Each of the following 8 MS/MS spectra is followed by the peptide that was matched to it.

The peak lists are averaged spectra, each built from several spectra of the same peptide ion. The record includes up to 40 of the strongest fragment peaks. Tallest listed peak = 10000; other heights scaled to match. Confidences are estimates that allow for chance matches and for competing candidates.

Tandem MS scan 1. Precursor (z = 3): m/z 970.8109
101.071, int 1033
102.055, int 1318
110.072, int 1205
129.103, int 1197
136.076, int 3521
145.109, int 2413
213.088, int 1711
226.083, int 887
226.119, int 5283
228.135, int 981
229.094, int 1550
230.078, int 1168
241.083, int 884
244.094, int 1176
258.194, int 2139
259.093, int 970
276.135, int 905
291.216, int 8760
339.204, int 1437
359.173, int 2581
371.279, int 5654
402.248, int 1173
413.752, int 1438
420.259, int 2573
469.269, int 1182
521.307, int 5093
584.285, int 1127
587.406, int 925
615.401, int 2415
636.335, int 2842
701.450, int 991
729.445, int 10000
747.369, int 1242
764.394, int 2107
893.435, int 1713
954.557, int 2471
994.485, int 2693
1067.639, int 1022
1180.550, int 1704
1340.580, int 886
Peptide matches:
1) (itraq4)-LLPFNPQLFQNNC(cam)GETEQDTEK(itraq4) | 0.99
Peak labels: 291.216 y1, 420.259 y2, 521.307 y3, 636.335 y4, 764.394 y5, 893.435 y6, 994.485 y7, 1180.550 y9, 1340.580 y10, 258.194 b1, 371.279 b2, 615.401 b4, 729.445 b5, 954.557 b7, 1067.639 b8, 402.248 y2-H2O, 747.369 y5-NH3, 587.406 a4, 701.450 a5, 226.119 int PQ, 229.094 int NN, 244.094 int QD, 276.135 int FQ, 339.204 int PQL, 359.173 int PFN, 584.285 int PFNPQ, 101.071 imm. Q, 102.055 imm. E, 145.109 cleaved tag

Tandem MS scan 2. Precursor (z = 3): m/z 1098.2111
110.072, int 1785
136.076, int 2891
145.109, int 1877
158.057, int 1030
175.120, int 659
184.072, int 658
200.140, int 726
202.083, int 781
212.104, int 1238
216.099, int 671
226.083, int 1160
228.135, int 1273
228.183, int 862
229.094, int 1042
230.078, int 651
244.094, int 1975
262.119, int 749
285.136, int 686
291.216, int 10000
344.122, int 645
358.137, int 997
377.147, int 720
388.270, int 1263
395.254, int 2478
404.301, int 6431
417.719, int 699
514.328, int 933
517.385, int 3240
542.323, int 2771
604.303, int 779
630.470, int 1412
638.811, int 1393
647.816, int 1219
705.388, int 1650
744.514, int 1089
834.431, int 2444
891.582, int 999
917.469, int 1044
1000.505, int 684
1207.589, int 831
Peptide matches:
1) (itraq4)-LHFYETTGNSLNENMYNNDFNLLLK(itraq4) | 0.99
Peak labels: 291.216 y1, 404.301 y2, 517.385 y3, 630.470 y4, 744.514 y5, 891.582 y6, 395.254 b2, 542.323 b3, 705.388 b4, 834.431 b5, 417.719 b5++, 1207.589 b9, 604.303 b9++, 647.816 b10++, 917.469 b6-H2O, 638.811 b10-H2O++, 514.328 a3, 184.072 int NS-H2O, 200.140 int LN-CO, 202.083 int NS, 216.099 int NE-CO, 226.083 int NE-H2O, 228.135 int LN, 229.094 int NN, 230.078 int ND, 244.094 int NE, 262.119 int FN, 285.136 int HF, 344.122 int NND, 358.137 int NEN, 377.147 int NDF, 110.072 imm. H, 136.076 imm. Y, 145.109 cleaved tag

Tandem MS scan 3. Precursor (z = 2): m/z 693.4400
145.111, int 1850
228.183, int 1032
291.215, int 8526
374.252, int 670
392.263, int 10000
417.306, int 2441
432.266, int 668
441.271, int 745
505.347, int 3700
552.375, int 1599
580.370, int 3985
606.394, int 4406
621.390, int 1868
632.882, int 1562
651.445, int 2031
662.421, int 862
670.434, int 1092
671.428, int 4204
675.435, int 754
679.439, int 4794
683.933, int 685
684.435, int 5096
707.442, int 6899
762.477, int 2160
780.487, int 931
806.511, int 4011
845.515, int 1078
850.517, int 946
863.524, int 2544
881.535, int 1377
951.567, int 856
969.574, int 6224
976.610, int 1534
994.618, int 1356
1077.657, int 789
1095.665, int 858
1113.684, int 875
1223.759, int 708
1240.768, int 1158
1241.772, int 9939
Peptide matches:
1) (itraq4)-K(itraq4)YVTTLTK(itraq4) | 0.99
Peak labels: 291.215 y1, 392.263 y2, 505.347 y3, 606.394 y4, 707.442 y5, 806.511 y6, 969.574 y7, 417.306 b1, 580.370 b2, 679.439 b3, 780.487 b4, 881.535 b5, 441.271 b5++, 994.618 b6, 1095.665 b7, 374.252 y2-H2O, 951.567 y7-H2O, 762.477 b4-H2O, 863.524 b5-H2O, 432.266 b5-H2O++, 976.610 b6-H2O, 1077.657 b7-H2O, 552.375 a2, 651.445 a3, 684.435 precursor-H2O++, 145.111 cleaved tag

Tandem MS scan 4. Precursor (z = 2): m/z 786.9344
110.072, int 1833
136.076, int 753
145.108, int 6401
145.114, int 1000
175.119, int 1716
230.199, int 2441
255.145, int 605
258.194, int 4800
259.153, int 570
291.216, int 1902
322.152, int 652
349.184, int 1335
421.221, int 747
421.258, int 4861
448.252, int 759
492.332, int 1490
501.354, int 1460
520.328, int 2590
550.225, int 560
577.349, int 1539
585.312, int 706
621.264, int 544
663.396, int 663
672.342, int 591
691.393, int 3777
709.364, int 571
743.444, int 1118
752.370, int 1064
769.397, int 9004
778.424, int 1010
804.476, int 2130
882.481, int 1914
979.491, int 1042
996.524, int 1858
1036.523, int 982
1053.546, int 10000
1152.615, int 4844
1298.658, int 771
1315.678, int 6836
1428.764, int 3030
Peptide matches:
1) (itraq4)-IYVGNLPSHVSSR | 0.99
Peak labels: 175.119 y1, 349.184 y3, 448.252 y4, 585.312 y5, 672.342 y6, 769.397 y7, 882.481 y8, 996.524 y9, 1053.546 y10, 1152.615 y11, 1315.678 y12, 258.194 b1, 421.258 b2, 520.328 b3, 577.349 b4, 691.393 b5, 804.476 b6, 752.370 y7-NH3, 979.491 y9-NH3, 1036.523 y10-NH3, 1298.658 y12-NH3, 230.199 a1, 492.332 a3, 663.396 a5, 778.424 precursor-NH3++, 322.152 int PSH, 421.221 int PSHV, 110.072 imm. H, 136.076 imm. Y, 145.108 cleaved tag

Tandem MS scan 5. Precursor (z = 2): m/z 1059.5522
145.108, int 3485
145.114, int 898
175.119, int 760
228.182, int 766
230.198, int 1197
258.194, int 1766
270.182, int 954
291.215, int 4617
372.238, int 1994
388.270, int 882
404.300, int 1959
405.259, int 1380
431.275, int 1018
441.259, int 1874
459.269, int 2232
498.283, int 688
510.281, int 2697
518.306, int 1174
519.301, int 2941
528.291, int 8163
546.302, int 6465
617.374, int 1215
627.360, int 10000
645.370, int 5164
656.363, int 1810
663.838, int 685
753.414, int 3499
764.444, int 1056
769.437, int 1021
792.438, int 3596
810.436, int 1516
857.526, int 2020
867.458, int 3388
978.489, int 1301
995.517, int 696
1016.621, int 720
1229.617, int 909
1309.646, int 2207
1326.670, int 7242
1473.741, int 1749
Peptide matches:
1) (itraq4)-INSSVFPSFQGGPHNNK(itraq4) | 0.99
Peak labels: 291.215 y1, 405.259 y2, 519.301 y3, 656.363 y4, 753.414 y5, 810.436 y6, 867.458 y7, 995.517 y8, 1229.617 y10, 1326.670 y11, 663.838 y11++, 1473.741 y12, 258.194 b1, 372.238 b2, 459.269 b3, 546.302 b4, 645.370 b5, 792.438 b6, 978.489 y8-NH3, 1309.646 y11-NH3, 441.259 b3-H2O, 528.291 b4-H2O, 627.360 b5-H2O, 230.198 a1, 431.275 a3, 518.306 a4, 617.374 a5, 764.444 a6, 145.108 cleaved tag

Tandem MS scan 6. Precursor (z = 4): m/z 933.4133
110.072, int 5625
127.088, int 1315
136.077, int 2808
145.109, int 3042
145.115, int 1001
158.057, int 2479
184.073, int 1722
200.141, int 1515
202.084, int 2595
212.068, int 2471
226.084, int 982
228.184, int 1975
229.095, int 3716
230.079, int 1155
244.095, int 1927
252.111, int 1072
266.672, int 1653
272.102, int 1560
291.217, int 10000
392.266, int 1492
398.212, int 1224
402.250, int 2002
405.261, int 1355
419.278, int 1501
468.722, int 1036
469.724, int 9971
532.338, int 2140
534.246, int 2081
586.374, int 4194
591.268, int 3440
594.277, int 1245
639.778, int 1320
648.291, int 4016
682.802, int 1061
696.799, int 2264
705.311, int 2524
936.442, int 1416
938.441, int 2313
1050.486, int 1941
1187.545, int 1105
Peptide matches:
1) (itraq4)-K(itraq4)DMC(cam)DENNNISNMEGIDQFHNC(cam)NNEQK(itraq4) | 0.90
Peak labels: 291.217 y1, 419.278 y2, 936.442 y6, 468.722 y6++, 1050.486 y7, 1187.545 y8, 594.277 y8++, 532.338 b2, 266.672 b2++, 938.441 b5, 469.724 b5++, 534.246 b6++, 591.268 b7++, 648.291 b8++, 705.311 b9++, 402.250 y2-NH3, 639.778 b8-NH3++, 696.799 b9-NH3++, 184.073 int SN-H2O, 202.084 int SN, 226.084 int EN-H2O, 229.095 int NN, 244.095 int EN, 252.111 int HN, 110.072 imm. H, 145.109 cleaved tag

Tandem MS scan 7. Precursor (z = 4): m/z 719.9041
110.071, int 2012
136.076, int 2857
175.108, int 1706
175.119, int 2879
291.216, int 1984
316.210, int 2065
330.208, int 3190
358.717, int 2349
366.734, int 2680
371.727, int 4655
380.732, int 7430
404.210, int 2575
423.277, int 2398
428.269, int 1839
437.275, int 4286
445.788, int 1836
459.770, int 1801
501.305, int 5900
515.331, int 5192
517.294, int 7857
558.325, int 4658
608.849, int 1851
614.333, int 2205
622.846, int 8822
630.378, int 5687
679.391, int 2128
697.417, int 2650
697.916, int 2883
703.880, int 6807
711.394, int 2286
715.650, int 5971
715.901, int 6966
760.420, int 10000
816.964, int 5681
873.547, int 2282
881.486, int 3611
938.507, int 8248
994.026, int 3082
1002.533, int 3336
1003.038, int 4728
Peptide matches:
1) (itraq4)-K(itraq4)NQTLQNEILGHTPRVEDVLQR | 0.99
Peak labels: 175.119 y1, 515.331 y4, 703.880 y12++, 760.420 y13++, 816.964 y14++, 881.486 y15++, 938.507 y16++, 1002.533 y17++, 330.208 b3++, 380.732 b4++, 873.547 b5, 437.275 b5++, 501.305 b6++, 558.325 b7++, 622.846 b8++, 679.391 b9++, 994.026 y17-NH3++, 371.727 b4-H2O++, 428.269 b5-H2O++, 614.333 b8-NH3++, 715.650 precursor-NH3++++, 110.071 imm. H, 715.901 precursor-NH3++++ iso1, 1003.038 y17++ iso1

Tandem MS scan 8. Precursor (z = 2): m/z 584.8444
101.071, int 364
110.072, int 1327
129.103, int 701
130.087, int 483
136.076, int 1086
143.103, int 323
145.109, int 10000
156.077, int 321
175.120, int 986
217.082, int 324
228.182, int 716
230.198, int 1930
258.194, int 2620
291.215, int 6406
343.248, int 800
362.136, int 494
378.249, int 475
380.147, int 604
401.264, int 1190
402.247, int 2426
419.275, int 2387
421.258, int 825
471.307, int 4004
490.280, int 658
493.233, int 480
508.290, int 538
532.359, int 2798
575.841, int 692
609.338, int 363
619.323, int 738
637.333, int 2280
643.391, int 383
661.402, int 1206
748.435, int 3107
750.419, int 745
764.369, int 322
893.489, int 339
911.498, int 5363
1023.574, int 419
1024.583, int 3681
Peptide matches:
1) (itraq4)-IYSEIQK(itraq4) | 0.99
Peak labels: 291.215 y1, 419.275 y2, 532.359 y3, 661.402 y4, 748.435 y5, 911.498 y6, 258.194 b1, 421.258 b2, 508.290 b3, 637.333 b4, 750.419 b5, 401.264 y2-H2O, 402.247 y2-NH3, 643.391 y4-H2O, 893.489 y6-H2O, 490.280 b3-H2O, 619.323 b4-H2O, 230.198 a1, 609.338 a4, 575.841 precursor-H2O++, 217.082 int SE, 362.136 int YSE-H2O, 380.147 int YSE, 493.233 int YSEI, 101.071 imm. Q, 136.076 imm. Y, 145.109 cleaved tag

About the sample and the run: Species: Plasmodium falciparum. Ions fragmented via HCD.